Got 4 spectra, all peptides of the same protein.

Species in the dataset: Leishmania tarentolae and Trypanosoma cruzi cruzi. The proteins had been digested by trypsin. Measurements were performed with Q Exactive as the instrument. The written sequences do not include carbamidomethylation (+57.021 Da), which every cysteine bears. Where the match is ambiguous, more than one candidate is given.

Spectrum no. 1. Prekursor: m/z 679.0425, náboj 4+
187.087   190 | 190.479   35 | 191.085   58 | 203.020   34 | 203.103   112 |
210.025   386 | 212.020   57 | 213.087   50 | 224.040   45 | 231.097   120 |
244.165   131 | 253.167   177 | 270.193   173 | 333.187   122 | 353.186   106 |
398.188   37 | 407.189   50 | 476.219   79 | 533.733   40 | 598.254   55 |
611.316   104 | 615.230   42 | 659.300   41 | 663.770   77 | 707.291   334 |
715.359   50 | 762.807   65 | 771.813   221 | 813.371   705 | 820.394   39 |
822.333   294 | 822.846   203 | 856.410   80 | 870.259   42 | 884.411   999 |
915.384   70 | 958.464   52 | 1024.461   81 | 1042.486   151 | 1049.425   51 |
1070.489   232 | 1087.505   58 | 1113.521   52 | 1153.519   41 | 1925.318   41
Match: IRPEDSDAWTESMEDMDRSESAR (prob. 99%)
Peak assignments:
187.087   190 <unknown> | 190.479   35 <unknown> | 191.085   58 <unknown> | 203.020   34 <unknown> | 203.103   112 <int TE-28> |
210.025   386 <unknown> | 212.020   57 <unknown> | 213.087   50 <int TE-18> | 224.040   45 <unknown> | 231.097   120 <int TE> |
244.165   131 <unknown> | 253.167   177 <b2-17> | 270.193   173 <b2> | 333.187   122 <y3> | 353.186   106 <y6^2> |
398.188   37 <b7-18^2> | 407.189   50 <b7^2> | 476.219   79 <y8^2> | 533.733   40 <y9^2> | 598.254   55 <y10^2> |
611.316   104 <b5> | 615.230   42 <int PEDSDA> | 659.300   41 <unknown> | 663.770   77 <y11^2> | 707.291   334 <y12^2> |
715.359   50 <unknown> | 762.807   65 <y13-18^2> | 771.813   221 <y13^2> | 813.371   705 <b7> | 820.394   39 <y7> |
822.333   294 <y14^2> | 822.846   203 <unknown> | 856.410   80 <a8> | 870.259   42 <unknown> | 884.411   999 <b8> |
915.384   70 <y15^2> | 958.464   52 <unknown> | 1024.461   81 <unknown> | 1042.486   151 <unknown> | 1049.425   51 <y9-17> |
1070.489   232 <b9> | 1087.505   58 <unknown> | 1113.521   52 <unknown> | 1153.519   41 <b10-18> | 1925.318   41 <unknown>

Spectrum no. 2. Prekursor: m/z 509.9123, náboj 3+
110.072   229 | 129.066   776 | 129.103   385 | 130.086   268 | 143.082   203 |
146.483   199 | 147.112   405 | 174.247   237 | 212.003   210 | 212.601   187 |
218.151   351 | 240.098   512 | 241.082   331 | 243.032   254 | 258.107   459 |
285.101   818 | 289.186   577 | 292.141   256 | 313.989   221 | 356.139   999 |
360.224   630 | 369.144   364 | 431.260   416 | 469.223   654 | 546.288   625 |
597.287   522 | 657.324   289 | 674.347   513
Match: M(ox)HALQEQQDAAAAK (prob. 99%)
Peak assignments:
110.072   229 <Imm-H> | 129.066   776 <unknown> | 129.103   385 <y1-18> | 130.086   268 <y1-17> | 143.082   203 <int AA> |
146.483   199 <unknown> | 147.112   405 <y1> | 174.247   237 <unknown> | 212.003   210 <unknown> | 212.601   187 <unknown> |
218.151   351 <y2> | 240.098   512 <int QE-18> | 241.082   331 <unknown> | 243.032   254 <unknown> | 258.107   459 <int QE> |
285.101   818 <b2> | 289.186   577 <y3> | 292.141   256 <b3-64> | 313.989   221 <unknown> | 356.139   999 <b3> |
360.224   630 <y4> | 369.144   364 <unknown> | 431.260   416 <y5> | 469.223   654 <b4> | 546.288   625 <y6> |
597.287   522 <b5> | 657.324   289 <y7-17> | 674.347   513 <y7>

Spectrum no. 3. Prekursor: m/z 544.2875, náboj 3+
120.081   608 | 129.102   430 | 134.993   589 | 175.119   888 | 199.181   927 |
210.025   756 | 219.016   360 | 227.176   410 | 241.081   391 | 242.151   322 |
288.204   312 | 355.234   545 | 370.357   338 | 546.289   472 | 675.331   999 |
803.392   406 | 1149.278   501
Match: LLQMIASAQEEELR (prob. 99%)
Peak assignments:
120.081   608 <unknown> | 129.102   430 <unknown> | 134.993   589 <unknown> | 175.119   888 <y1> | 199.181   927 <a2> |
210.025   756 <unknown> | 219.016   360 <unknown> | 227.176   410 <b2> | 241.081   391 <unknown> | 242.151   322 <int LQ> |
288.204   312 <y2> | 355.234   545 <b3> | 370.357   338 <unknown> | 546.289   472 <y4> | 675.331   999 <y5> |
803.392   406 <y6> | 1149.278   501 <unknown>

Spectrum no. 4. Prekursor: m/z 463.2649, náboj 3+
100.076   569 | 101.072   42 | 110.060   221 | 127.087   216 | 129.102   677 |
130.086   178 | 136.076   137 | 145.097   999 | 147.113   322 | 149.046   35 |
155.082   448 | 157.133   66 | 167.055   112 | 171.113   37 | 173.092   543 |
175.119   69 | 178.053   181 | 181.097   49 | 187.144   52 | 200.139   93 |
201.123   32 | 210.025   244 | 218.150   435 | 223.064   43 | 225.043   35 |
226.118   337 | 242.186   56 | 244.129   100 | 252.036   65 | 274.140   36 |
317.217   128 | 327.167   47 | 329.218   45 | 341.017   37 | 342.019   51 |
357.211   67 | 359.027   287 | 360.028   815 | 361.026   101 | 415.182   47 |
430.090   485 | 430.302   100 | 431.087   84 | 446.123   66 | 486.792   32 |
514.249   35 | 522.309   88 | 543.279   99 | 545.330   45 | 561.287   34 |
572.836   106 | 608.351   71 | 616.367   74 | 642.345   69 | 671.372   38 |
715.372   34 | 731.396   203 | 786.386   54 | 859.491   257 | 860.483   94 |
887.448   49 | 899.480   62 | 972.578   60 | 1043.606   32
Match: ATATALKDADIVAK (prob. 99%)
Peak assignments:
100.076   569 <unknown> | 101.072   42 <unknown> | 110.060   221 <unknown> | 127.087   216 <unknown> | 129.102   677 <y1-18> |
130.086   178 <y1-17> | 136.076   137 <unknown> | 145.097   999 <a2> | 147.113   322 <y1> | 149.046   35 <unknown> |
155.082   448 <b2-18> | 157.133   66 <unknown> | 167.055   112 <unknown> | 171.113   37 <int VA> | 173.092   543 <b2> |
175.119   69 <unknown> | 178.053   181 <unknown> | 181.097   49 <unknown> | 187.144   52 <unknown> | 200.139   93 <y2-18> |
201.123   32 <y2-17> | 210.025   244 <unknown> | 218.150   435 <y2> | 223.064   43 <unknown> | 225.043   35 <unknown> |
226.118   337 <b3-18> | 242.186   56 <int LK> | 244.129   100 <b3> | 252.036   65 <unknown> | 274.140   36 <int TAT> |
317.217   128 <y3> | 327.167   47 <b4-18> | 329.218   45 <unknown> | 341.017   37 <unknown> | 342.019   51 <unknown> |
357.211   67 <int LKD> | 359.027   287 <unknown> | 360.028   815 <unknown> | 361.026   101 <unknown> | 415.182   47 <int DADI> |
430.090   485 <unknown> | 430.302   100 <y4> | 431.087   84 <unknown> | 446.123   66 <unknown> | 486.792   32 <y9^2> |
514.249   35 <unknown> | 522.309   88 <y10^2> | 543.279   99 <unknown> | 545.330   45 <y5> | 561.287   34 <unknown> |
572.836   106 <y11^2> | 608.351   71 <y12^2> | 616.367   74 <y6> | 642.345   69 <unknown> | 671.372   38 <unknown> |
715.372   34 <unknown> | 731.396   203 <y7> | 786.386   54 <unknown> | 859.491   257 <y8> | 860.483   94 <unknown> |
887.448   49 <unknown> | 899.480   62 <unknown> | 972.578   60 <y9> | 1043.606   32 <y10>

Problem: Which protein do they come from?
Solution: Uncharacterized protein (LtaPh_3535400, A0A640KU25, Leishmania tarentolae).

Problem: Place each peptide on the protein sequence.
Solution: LLQMIASAQEEELR (229-242), IRPEDSDAWTESMEDMDRSESAR (243-265), MHALQEQQDAAAAK (332-345), ATATALKDADIVAK (346-359).

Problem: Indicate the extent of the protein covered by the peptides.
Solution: Residues covered: 65; residues in the protein: 440; coverage: 15%.